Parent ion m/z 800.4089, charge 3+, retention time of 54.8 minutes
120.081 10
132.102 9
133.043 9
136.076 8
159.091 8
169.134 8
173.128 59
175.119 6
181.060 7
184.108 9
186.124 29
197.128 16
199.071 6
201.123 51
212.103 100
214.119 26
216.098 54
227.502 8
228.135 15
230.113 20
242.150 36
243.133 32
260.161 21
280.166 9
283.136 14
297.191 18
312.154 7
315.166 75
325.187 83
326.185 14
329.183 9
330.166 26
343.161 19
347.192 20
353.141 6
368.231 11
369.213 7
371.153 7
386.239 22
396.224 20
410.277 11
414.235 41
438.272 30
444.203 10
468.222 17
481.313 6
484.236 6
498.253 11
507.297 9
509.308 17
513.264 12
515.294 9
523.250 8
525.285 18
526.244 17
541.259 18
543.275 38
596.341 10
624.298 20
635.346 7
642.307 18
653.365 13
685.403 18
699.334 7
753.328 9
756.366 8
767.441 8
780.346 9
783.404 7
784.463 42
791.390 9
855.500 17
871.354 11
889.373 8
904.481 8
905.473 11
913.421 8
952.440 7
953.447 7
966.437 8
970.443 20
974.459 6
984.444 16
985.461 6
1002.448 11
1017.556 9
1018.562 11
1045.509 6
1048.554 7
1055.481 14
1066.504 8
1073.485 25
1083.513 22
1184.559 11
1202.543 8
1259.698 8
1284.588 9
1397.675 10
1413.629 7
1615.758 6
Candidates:
  SLNVEPDGTGLTC(+57.02)SLAPNILSQL | 99%
Modifications: carbamidomethylation on C13
Monoisotopic mass: 2398.2050 Da
Matched intensity: 52%
Bonds covered: 13 of 22
Ion assignments: y1 132.102 | C(cam) immonium 133.043 | a2 173.128 | b2 201.123 | int GTG 216.098 | y2-H2O 242.150 | y2-NH3 243.133 | y2 260.161 | b3 315.166 | int PNI 325.187 | y3-H2O 329.183 | y3-NH3 330.166 | int NVE 343.161 | y3 347.192 | int SLAP 369.213 | int PDGT 371.153 | a4 386.239 | b4-H2O 396.224 | b4 414.235 | int PNIL 438.272 | b5-NH3 526.244 | int PDGTGL 541.259 | b5 543.275 | int PNILSQ 653.365 | y7-NH3 767.441 | y7 784.463 | y8 855.500 | b9 913.421 | b10-H2O 952.440 | b10-H2O+i 953.447 | b10 970.443 | b11-NH3 1066.504 | b11 1083.513 | b12 1184.559 | b14-H2O 1413.629 | b16 1615.758

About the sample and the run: The sample is from Bos taurus. Recorded for this sample: strain: Holstein; material: rumen epithelium. Digestion enzyme: trypsin. MS/MS on Q Exactive HF, fragmentation by HCD.